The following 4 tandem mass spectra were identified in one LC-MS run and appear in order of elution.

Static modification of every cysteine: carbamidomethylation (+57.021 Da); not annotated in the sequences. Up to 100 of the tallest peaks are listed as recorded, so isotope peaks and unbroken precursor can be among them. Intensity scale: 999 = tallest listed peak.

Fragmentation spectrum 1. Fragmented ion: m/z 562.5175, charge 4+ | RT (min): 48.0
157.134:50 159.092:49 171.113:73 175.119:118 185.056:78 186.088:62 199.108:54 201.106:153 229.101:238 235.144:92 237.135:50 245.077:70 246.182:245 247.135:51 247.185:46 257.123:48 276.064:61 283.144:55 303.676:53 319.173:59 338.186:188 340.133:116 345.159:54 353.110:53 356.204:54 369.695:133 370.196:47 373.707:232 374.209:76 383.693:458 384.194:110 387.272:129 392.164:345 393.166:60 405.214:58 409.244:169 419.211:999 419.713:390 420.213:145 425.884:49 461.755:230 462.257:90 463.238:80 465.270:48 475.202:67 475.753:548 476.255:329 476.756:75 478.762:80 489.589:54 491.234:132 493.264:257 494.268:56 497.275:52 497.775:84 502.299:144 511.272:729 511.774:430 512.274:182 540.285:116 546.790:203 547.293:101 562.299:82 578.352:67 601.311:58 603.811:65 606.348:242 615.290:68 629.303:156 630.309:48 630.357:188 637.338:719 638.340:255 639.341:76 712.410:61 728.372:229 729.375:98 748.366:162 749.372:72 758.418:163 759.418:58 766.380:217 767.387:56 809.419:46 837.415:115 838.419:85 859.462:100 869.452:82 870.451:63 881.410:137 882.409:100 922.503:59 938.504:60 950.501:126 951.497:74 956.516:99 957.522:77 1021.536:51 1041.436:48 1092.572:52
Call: RQAHLCALAANCDEPMYVK
Match probability: 99%
Calculated monoisotopic mass: 2246.0395 Da
Cleavages seen: 14 of 18
Precursor neutral mass: 2246.041 Da
Fragment assignments: 246.18 y2+, 409.24 y3+, 540.29 y4+, 637.34 y5+, 319.17 y5++, 881.41 y7+, 1041.44 y8+, 356.20 b3+, 493.26 b4+, 247.14 b4++, 606.35 b5+, 303.68 b5++, 766.38 b6+, 383.69 b6++, 837.42 b7+, 419.21 b7++, 950.50 b8+, 475.75 b8++, 1021.54 b9+, 511.27 b9++, 1092.57 b10+, 546.79 b10++, 603.81 b11++, 748.37 b6-H2O+, 465.27 a4+, 578.35 a5+, 809.42 a7+, 922.50 a8+, 186.09 internal AN, 201.11 internal PM-CO, 229.10 internal PM, 245.08 internal DE, 257.12 internal AAN, 276.06 internal CD, 345.16 internal LCA, 392.16 internal PMY, 491.23 internal PMYV, 247.19 y2+ isotope, 384.19 b6++ isotope, 393.17 internal PMY isotope, 419.71 b7++ isotope, 420.21 b7++ 2nd isotope, 476.26 b8++ isotope, 476.76 b8++ 2nd isotope, 494.27 b4+ isotope, 511.77 b9++ isotope, 512.27 b9++ 2nd isotope, 547.29 b10++ isotope, 638.34 y5+ isotope, 639.34 y5+ 2nd isotope, 749.37 b6-H2O+ isotope, 767.39 b6+ isotope, 838.42 b7+ isotope, 882.41 y7+ isotope, 951.50 b8+ isotope

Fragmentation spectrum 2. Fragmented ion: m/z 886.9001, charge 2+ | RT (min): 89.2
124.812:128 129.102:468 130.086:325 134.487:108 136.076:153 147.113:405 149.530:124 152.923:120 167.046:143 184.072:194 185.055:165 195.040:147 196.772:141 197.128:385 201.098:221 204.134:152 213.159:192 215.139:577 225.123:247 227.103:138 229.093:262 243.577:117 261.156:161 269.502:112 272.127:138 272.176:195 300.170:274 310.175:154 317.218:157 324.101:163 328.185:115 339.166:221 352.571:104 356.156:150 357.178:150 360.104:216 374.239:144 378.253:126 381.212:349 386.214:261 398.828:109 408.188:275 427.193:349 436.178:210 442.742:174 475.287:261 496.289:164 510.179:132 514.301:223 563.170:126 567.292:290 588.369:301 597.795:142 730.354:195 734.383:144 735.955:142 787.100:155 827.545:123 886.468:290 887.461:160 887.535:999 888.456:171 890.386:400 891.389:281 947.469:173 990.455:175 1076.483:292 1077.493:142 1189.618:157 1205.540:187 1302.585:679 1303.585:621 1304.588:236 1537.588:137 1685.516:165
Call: EINNPESVCYWAYK
Match probability: 99%
Calculated monoisotopic mass: 1771.7876 Da
Cleavages seen: 10 of 13
Organism: Dicentrarchus labrax
Precursor neutral mass: 1771.786 Da
Fragment assignments: 147.11 y1+, 310.18 y2+, 381.21 y3+, 567.29 y4+, 730.35 y5+, 890.39 y6+, 1076.48 y8+, 1205.54 y9+, 1302.59 y10+, 357.18 b3+, 129.10 y1-H2O+, 130.09 y1-NH3+, 225.12 b2-H2O+, 339.17 b3-H2O+, 215.14 a2+, 510.18 internal CYW, 136.08 imm(Y), 891.39 y6+ isotope, 1077.49 y8+ isotope, 1303.59 y10+ isotope, 1304.59 y10+ 2nd isotope

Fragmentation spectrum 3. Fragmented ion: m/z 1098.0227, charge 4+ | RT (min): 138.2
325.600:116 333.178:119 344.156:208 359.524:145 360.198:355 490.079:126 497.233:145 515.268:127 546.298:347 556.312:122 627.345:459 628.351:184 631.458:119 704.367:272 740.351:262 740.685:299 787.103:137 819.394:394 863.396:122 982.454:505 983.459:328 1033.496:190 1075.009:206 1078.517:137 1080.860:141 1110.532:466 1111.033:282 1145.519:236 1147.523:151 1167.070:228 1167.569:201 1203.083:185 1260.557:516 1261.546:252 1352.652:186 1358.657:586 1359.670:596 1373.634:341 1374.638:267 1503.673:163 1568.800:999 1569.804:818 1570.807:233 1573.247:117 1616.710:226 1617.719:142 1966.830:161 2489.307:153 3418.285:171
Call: HEAFESDLAAHQDRVEQIAAIAQELNELDYYDSASVNAR
Match probability: 90%
Calculated monoisotopic mass: 4388.0581 Da
Cleavages seen: 10 of 38
Organism: Dicentrarchus labrax
Precursor neutral mass: 4388.062 Da
Fragment assignments: 360.20 y3+, 546.30 y5+, 704.37 y7+, 819.39 y8+, 982.45 y9+, 1145.52 y10+, 1260.56 y11+, 1373.63 y12+, 1616.71 y14+, 740.35 b20+++, 740.69 b20+++ isotope, 983.46 y9+ isotope, 1374.64 y12+ isotope, 1617.72 y14+ isotope

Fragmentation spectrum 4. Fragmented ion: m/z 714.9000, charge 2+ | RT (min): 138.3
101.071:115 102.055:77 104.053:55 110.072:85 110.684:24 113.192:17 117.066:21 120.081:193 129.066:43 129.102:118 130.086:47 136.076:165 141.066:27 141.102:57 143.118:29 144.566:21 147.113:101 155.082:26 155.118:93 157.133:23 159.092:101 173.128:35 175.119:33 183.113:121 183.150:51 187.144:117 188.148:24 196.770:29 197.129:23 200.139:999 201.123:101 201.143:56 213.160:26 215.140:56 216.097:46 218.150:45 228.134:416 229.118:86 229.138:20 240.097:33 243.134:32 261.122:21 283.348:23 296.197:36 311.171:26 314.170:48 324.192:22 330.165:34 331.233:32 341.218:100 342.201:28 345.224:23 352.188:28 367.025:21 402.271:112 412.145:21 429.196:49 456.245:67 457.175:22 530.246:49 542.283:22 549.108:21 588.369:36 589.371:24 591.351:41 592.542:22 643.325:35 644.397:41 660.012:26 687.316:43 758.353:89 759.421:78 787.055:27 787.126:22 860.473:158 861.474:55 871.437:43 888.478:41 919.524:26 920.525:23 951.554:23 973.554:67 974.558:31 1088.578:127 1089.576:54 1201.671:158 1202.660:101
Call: NILDITDLEAIAK
Match probability: 99%
Calculated monoisotopic mass: 1427.7872 Da
Cleavages seen: 10 of 12
Precursor neutral mass: 1427.785 Da
Fragment assignments: 147.11 y1+, 218.15 y2+, 331.23 y3+, 402.27 y4+, 644.40 y6+, 759.42 y7+, 860.47 y8+, 973.55 y9+, 1088.58 y10+, 1201.67 y11+, 228.13 b2+, 341.22 b3+, 456.25 b4+, 129.10 y1-H2O+, 130.09 y1-NH3+, 201.12 y2-NH3+, 324.19 b3-NH3+, 200.14 a2+, 187.14 internal IT-CO, 197.13 internal IT-H2O, 215.14 internal IT, 229.12 internal LD, 243.13 internal LE, 314.17 internal LEA, 330.17 internal DIT, 342.20 internal ILD, 429.20 internal DLEA, 102.06 imm(E), 188.15 internal IT-CO isotope, 201.14 a2+ isotope, 229.14 b2+ isotope, 861.47 y8+ isotope, 974.56 y9+ isotope, 1089.58 y10+ isotope

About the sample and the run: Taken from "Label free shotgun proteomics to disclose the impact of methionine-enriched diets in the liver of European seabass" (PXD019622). Species sampled: Dicentrarchus labrax. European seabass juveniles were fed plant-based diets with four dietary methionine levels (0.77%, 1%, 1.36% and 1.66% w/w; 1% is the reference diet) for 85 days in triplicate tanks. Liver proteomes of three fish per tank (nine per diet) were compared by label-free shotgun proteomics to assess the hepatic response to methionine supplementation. Sample conditions: material: liver; time: 85 days of feeding. The peptides result from digestion with trypsin. Spectra from Q Exactive.